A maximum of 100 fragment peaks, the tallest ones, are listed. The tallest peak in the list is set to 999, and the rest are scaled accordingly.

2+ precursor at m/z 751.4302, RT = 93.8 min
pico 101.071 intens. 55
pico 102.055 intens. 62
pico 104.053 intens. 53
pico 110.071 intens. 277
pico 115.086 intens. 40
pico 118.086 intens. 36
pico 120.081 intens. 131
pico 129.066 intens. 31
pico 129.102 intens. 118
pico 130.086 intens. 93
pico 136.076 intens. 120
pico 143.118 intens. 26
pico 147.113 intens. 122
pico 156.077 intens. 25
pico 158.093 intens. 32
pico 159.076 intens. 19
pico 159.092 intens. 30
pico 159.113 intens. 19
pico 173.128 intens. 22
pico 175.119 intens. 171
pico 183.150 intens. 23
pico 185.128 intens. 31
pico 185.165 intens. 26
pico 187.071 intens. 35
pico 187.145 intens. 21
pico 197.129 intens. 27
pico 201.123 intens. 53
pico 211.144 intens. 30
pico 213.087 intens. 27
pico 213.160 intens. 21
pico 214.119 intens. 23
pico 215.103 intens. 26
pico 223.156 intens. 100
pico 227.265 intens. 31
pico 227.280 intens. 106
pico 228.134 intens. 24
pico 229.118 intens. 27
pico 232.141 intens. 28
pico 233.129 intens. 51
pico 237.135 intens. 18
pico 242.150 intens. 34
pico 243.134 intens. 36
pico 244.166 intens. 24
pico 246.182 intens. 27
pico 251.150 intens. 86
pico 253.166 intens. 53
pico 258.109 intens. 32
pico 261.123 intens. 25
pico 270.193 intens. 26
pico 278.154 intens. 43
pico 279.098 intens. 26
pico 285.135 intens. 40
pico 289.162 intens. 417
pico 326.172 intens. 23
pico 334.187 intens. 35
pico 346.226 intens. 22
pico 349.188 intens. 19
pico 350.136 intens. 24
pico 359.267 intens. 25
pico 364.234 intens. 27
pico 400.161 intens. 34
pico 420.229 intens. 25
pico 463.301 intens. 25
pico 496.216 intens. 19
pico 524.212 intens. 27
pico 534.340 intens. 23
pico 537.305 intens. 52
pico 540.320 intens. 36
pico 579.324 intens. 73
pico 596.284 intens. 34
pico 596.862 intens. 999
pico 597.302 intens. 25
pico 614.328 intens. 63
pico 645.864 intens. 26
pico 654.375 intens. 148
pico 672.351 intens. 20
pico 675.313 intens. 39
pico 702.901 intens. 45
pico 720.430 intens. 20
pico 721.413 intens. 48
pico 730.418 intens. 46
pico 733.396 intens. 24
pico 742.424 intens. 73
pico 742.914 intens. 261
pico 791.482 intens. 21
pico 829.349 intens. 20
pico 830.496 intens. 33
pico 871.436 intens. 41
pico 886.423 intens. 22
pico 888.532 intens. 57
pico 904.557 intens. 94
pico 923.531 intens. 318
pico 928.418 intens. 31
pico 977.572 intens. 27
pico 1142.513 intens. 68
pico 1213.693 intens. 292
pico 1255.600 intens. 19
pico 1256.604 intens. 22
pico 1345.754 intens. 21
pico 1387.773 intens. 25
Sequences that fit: {"PPDLRPLVPLDGGR": "secure"}
Mass error: +3.1 ppm
Share of listed intensity explained: 51%
Bonds covered: 9 of 13
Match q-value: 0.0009
Stretches of unproven order: P6-V8, P9-D11
Annotation: [(158.093, "y1-NH3"), (175.119, "y1"), (183.150, "internal PL-CO"), (185.165, "internal LV-CO"), (197.129, "internal VP"), (201.123, "internal DL-CO"), (211.144, "internal PL"), (213.087, "internal PD"), (213.160, "internal LV"), (229.118, "internal DL"), (232.141, "y2"), (270.193, "internal LR"), (289.162, "y3"), (326.172, "internal PDL"), (540.320, "y10^2"), (579.324, "b5"), (596.862, "y11^2"), (597.302, "y6-NH3"), (614.328, "y6"), (645.864, "y12-NH3^2"), (654.375, "y12^2"), (702.901, "y13^2"), (742.424, "prec-H2O^2"), (742.914, "prec-NH3^2"), (888.532, "b8"), (923.531, "y9"), (1213.693, "b11"), (1387.773, "y13-NH3")]

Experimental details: Proteins were digested with trypsin. Fragmentation technique: HCD.